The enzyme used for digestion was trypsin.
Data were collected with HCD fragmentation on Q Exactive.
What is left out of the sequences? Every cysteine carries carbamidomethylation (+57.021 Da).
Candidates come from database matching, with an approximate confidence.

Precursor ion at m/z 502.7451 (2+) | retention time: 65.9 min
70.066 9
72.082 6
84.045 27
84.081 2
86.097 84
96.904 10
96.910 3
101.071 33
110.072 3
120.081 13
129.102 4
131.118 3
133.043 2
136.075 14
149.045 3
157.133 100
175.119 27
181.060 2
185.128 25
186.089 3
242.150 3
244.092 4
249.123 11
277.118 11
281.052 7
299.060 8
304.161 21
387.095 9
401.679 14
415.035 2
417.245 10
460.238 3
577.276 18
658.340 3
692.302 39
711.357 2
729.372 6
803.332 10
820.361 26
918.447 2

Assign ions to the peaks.
  175.12 y1 +R
  304.16 y2 +E
  417.25 y3 +I
  577.28 y4 +C
  692.30 y5 +D
  820.36 y6 +Q
  185.13 b2 +AL
  803.33 y6-NH3
  401.68 y6-H2O(2+)
  157.13 a2
  242.15 int LQ
  244.09 int QD
  84.05 immonium E-H2O
  86.10 immonium L/I
  101.07 immonium Q
  133.04 immonium C(cam)

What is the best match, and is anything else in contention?
ALQDCIER (confident)

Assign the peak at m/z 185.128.
The ion b2 gives the peak at m/z 185.128; it corresponds to the first 2 residues (AL), charge 1+.